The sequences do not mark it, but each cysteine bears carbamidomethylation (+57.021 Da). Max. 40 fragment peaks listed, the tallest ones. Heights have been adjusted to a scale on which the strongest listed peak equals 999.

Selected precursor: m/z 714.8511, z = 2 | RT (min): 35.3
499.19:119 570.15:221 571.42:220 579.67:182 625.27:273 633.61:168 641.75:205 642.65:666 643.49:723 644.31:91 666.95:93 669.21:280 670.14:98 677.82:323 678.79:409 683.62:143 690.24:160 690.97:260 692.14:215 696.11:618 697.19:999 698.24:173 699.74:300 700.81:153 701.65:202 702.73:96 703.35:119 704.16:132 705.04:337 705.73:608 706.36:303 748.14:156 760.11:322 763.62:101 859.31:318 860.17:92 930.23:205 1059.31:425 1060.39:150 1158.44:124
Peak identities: {"y7": 760.11, "y8": 859.31, "y10": 1059.31, "y11": 1158.44, "y11^2+": 579.67, "b7": 570.15, "b8": 669.21, "b14^2+": 641.75, "y5 or b6": 499.19, "b10 or y9": 930.23, "precursor-H2O^2+": 705.73, "b8 13C": 670.14, "y8 13C": 860.17, "y10 13C": 1060.39}
Candidate peptides:
- AAGAVEAVCTGHTGK: confident
Mods: only the fixed ones
Theoretical neutral mass: 1427.6827 Da
Precursor mass error: +3.5 ppm
Bonds covered: 5 of 14
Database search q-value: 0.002
Source protein: Serine/threonine-protein phosphatase 6 regulatory subunit 2 (Ppp6r2, Q8R3Q2)
Protein positions: 804-818
Precursor neutral mass: 1427.688 Da

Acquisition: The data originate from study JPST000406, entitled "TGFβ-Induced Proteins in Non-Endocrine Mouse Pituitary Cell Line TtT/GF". The sample under study is from Mus musculus. Sample details: strain: TtT/GF; material: cultured cells; silac mix: vehicle (light) and SB431542 TGFβ receptor I inhibitor (heavy); fraction: fraction 16. Digestion protease: trypsin. MS/MS acquired on LTQ Orbitrap. Fragment tolerance: 0.5 m/z.